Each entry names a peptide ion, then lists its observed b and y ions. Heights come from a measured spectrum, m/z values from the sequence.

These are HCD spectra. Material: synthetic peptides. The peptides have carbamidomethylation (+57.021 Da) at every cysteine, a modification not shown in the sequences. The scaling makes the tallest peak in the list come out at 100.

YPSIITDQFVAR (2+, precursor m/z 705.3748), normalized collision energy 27
(175.119,7) y1+|(246.156,10) y2+|
(261.123,27) b2+|(345.224,3) y3+|
(348.155,23) b3+|(461.239,20) b4+|
(475.259,7) y8++|(492.293,7) y4+|
(574.324,13) b5+|(575.317,3) y10++|
(620.352,20) y5+|(623.843,100) y11++|
(735.378,23) y6+|(790.398,3) b7+|
(836.426,87) y7+|(949.510,90) y8+|
(1062.594,23) y9+|(1149.626,53) y10+|
(1246.679,7) y11+

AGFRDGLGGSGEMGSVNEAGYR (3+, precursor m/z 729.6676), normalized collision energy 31
(129.066,2) b2+|(175.119,13) y1+|
(338.182,2) y2+|(395.204,16) y3+|
(404.701,2) y7++|(432.235,4) b4+|
(459.725,3) b10++|(466.241,26) y4+|
(488.236,8) b11++|(542.248,4) y10++|
(547.262,6) b5+|(552.757,19) b12++|
(595.283,15) y5+|(604.284,4) b6+|
(618.277,3) b13++|(646.788,3) b14++|
(690.304,3) b15++|(709.326,72) y6+|
(717.368,19) b7+|(774.389,14) b8+|
(792.360,2) y16++|(808.395,31) y7+|
(831.411,15) b9+|(861.381,4) b18++|
(878.384,2) y18++|(895.427,33) y8+|
(918.443,17) b10+|(952.448,100) y9+|
(956.434,3) y19++|(975.464,21) b11+|
(1058.479,3) y21++|(1083.489,35) y10+|
(1104.507,58) b12+|(1212.531,2) y11+|
(1235.547,8) b13+|(1269.553,3) y12+|
(1292.569,4) b14+|(1379.601,3) b15+|
(1478.669,2) b16+

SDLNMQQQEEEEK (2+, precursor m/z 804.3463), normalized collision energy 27
(147.113,18) y1+|(203.066,25) b2+|
(276.155,33) y2+|(316.150,23) b3+|
(405.198,21) y3+|(430.193,34) b4+|
(534.241,27) y4+|(561.234,42) b5+|
(646.775,15) y10++|(663.283,40) y5+|
(689.292,15) b6+|(703.317,11) y11++|
(791.342,43) y6+|(817.351,10) b7+|
(919.400,86) y7+|(1047.459,100) y8+|
(1178.499,86) y9+|(1292.542,49) y10+

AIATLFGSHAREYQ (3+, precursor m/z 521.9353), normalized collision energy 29
(147.076,5) y1+|(185.128,26) b2+|
(256.166,4) b3+|(310.140,2) y2+|
(357.213,1) b4+|(402.193,2) y6++|
(445.709,2) y7++|(474.220,6) y8++|
(547.754,25) y9++|(595.283,4) y4+|
(604.296,22) y10++|(654.820,24) y11++|
(666.321,6) y5+|(690.339,100) y12++|
(746.881,3) y13++|(803.379,6) y6+|
(890.411,4) y7+|(947.433,17) y8+|
(1094.501,11) y9+|(1207.585,2) y10+

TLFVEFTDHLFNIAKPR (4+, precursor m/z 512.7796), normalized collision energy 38
(175.119,21) y1+|(215.139,58) b2+|
(272.172,72) y2+|(292.698,3) y5++|
(349.719,3) y6++|(362.207,4) b3+|
(365.886,2) y9+++|(400.267,36) y3+|
(423.253,3) y7++|(437.910,3) y11+++|
(471.304,75) y4+|(479.795,4) y8++|
(486.933,2) y12+++|(548.325,44) y9++|
(584.388,22) y5+|(605.838,12) y10++|
(656.362,21) y11++|(698.431,48) y6+|
(729.896,29) y12++|(794.418,34) y13++|
(843.952,10) y14++|(845.499,100) y7+|
(958.583,53) y8+|(1095.642,14) y9+|
(1210.669,8) y10+|(1311.717,5) y11+

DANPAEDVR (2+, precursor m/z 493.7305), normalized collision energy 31
(175.119,6) y1+|(187.071,22) b2+|
(274.187,53) y2+|(301.114,7) b3+|
(343.677,36) y6++|(389.214,7) y3+|
(398.167,1) b4+|(400.698,3) y7++|
(518.257,10) y4+|(589.294,17) y5+|
(686.347,100) y6+|(800.390,10) y7+

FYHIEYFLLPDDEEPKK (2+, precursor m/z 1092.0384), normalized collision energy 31
(147.113,2) y1+|(275.208,4) y2+|
(372.261,39) y3+|(448.198,100) b3+|
(501.303,5) y4+|(561.282,18) b4+|
(630.346,15) y5+|(662.342,6) b10++|
(690.325,30) b5+|(745.373,12) y6+|
(853.388,19) b6+|(860.400,2) y7+|
(936.973,10) y15++|(957.452,66) y8+|
(1000.456,18) b7+|(1018.986,2) b16++|
(1070.536,23) y9+|(1113.540,20) b8+|
(1183.620,16) y10+|(1226.625,13) b9+|
(1330.689,17) y11+|(1493.752,18) y12+|
(1622.795,22) y13+|(1735.879,10) y14+|
(1811.816,2) b14+

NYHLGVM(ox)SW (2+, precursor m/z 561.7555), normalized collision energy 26
(205.097,58) y1+|(278.114,3) b2+|
(292.129,100) y2+|(415.172,20) b3+|
(416.195,17) b7++|(439.165,14) y3+|
(459.711,10) b8++|(528.257,17) b4+|
(538.233,3) y4+|(585.278,12) b5+|
(595.254,1) y5+|(684.346,47) b6+|
(708.339,4) y6+|(831.382,92) b7+|
(845.397,9) y7+|(918.414,52) b8+|
(1008.461,3) y8+